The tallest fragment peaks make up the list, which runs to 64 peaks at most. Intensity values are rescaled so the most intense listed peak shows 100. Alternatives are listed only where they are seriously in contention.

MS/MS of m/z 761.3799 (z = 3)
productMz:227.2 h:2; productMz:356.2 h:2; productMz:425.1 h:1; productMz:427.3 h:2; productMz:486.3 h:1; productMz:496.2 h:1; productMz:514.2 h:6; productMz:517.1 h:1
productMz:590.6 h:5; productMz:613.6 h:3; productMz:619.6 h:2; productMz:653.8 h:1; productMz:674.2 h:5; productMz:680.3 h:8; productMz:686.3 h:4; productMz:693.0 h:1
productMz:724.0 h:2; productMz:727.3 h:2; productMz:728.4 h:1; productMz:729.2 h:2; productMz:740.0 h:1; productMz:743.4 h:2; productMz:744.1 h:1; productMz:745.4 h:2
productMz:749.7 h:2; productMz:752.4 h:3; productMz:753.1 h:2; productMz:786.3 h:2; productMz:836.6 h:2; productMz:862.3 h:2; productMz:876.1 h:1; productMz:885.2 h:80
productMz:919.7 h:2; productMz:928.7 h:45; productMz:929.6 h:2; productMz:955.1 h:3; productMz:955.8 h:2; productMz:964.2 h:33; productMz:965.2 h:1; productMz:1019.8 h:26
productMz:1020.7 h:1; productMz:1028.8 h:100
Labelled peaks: 836.6 [y(15)++], 885.2 [y(16)++], 590.6 [y(16)+++], 928.7 [y(17)++], 964.2 [y(18)++], 1028.8 [y(19)++], 686.3 [y(19)+++], 227.2 [b(2)], 356.2 [b(3)], 514.2 [b(5)], 955.1 [y(18)-H2O++], 1019.8 [y(19)-H2O++], 680.3 [y(19)-H2O+++]
Sequence: LIEASPTDAM[Oxidation]DHPTEDVIIAK
Probability: 0.99
Calculated mass: 2281.1148 Da | Mass error: +1.4 ppm | Share of listed intensity explained: 86% | Backbone bonds with an ion: 5 of 20 | Precursor neutral mass: 2281.118 Da | Stretches of unproven order: T7-K21

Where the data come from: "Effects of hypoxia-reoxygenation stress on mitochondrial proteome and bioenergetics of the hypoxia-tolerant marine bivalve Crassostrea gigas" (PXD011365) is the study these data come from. The biological material was derived from Magallana gigas. Conditions of this sample: material: gill mitochondria. The proteins were cleaved with trypsin. Fragmentation by CID. Low-resolution MS/MS; allow 0.5 m/z on fragment masses.